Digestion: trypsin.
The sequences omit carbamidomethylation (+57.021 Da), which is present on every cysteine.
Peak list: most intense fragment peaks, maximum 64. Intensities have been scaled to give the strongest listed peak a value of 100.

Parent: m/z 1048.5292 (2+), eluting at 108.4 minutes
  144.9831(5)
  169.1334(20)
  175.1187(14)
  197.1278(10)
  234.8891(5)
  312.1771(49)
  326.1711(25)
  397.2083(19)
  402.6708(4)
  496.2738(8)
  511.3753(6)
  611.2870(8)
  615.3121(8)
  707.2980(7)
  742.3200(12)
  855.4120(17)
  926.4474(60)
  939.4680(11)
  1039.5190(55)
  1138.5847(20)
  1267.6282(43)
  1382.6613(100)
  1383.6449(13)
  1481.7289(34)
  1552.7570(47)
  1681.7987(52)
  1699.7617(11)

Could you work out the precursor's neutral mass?
A neutral mass of 2095.044 Da follows from (m/z − 1.00728) × 2.

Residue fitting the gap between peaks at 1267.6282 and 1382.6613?
Spacing 115.0331 -> aspartate (D), residue mass 115.0269.

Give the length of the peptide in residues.
The peptide is 18 residues long.

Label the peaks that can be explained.
int(PV-CO) at 169.1334, y1 at 175.1187, int(PV) at 197.1278, y2 at 312.1771, int(PVE) at 326.1711, int(APVE) at 397.2083, int(PVEAV) at 496.2738, b6 at 615.3121, y5 at 742.3200, y6 at 855.4120, y7 at 926.4474, y16(2+) at 939.4680, y8 at 1039.5190, y9 at 1138.5847, y10 at 1267.6282, y11 at 1382.6613, y12 at 1481.7289, y13 at 1552.7570, y14 at 1681.7987

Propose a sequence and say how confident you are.
FAPVEAVDEVIALWEDHR
Estimated confidence: high, 99%
Other candidates: none in contention

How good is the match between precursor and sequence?
The computed m/z is 1048.5260; the error is therefore +3.0 ppm.